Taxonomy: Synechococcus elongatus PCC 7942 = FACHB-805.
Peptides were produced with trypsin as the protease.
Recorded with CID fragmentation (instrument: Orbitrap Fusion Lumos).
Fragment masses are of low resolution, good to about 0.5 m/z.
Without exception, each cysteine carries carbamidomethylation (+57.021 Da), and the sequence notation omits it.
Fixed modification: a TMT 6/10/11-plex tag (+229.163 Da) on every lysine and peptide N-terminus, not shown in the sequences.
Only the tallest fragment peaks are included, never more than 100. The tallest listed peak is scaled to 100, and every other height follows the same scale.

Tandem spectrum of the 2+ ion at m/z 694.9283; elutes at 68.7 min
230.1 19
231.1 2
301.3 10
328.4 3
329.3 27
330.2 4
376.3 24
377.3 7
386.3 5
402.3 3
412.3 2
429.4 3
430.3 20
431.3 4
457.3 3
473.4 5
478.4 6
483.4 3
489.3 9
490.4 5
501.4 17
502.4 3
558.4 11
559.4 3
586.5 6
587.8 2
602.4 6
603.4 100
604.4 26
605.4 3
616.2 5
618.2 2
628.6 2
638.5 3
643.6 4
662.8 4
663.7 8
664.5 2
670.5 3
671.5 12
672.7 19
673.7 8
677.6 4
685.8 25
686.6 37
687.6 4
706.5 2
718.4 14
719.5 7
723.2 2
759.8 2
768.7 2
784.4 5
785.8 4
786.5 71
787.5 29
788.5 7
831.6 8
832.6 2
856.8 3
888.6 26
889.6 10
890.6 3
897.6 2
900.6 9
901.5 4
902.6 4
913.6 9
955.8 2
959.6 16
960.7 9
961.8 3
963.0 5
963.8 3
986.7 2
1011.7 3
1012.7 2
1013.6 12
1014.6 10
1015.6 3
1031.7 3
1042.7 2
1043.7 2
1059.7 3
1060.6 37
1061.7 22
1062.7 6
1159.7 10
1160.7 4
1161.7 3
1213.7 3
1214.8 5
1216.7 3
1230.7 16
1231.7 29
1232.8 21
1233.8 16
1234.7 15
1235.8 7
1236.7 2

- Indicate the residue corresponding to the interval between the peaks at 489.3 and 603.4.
  The separation is 114.1, consistent with asparagine (N) at residue mass 114.0.

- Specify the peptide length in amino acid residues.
  The peptide is 9 residues long.

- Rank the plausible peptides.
  VTAGLDNLK (very strong, 99%)

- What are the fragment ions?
  a1 (301.3), b1 (329.3), y1 (376.3), y1 isotope (377.3), a2 (402.3), b2-H2O (412.3), b2 (430.3), b2 isotope (431.3), a3 (473.4), b3-H2O (483.4), y2 (489.3), b3 (501.4), b3 isotope (502.4), b4 (558.4), b4 isotope (559.4), y3 (603.4), y3 isotope (604.4), b5 (671.5), prec-H2O++ (685.8), y4 (718.4), y4 isotope (719.5), b6 (786.5), b6 isotope (787.5), y5 (831.6), y5 isotope (832.6), y6 (888.6), y6 isotope (889.6), b7 (900.6), b7 isotope (901.5), y7 (959.6), y7 isotope (960.7), b8 (1013.6), b8 isotope (1014.6), y8-H2O (1042.7), y8 (1060.6), y8 isotope (1061.7)

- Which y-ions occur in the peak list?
  y1, y2, y3, y4, y5, y6, y7 and y8.

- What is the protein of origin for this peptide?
  Peptidyl-prolyl cis-trans isomerase (Synpcc7942_0653, Q31QI4), residues 233 to 241.

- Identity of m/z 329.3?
  Identity of m/z 329.3: b1 - the first residue (V), charge 1+.

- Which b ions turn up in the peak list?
  b1, b2, b3, b4, b5, b6, b7 and b8.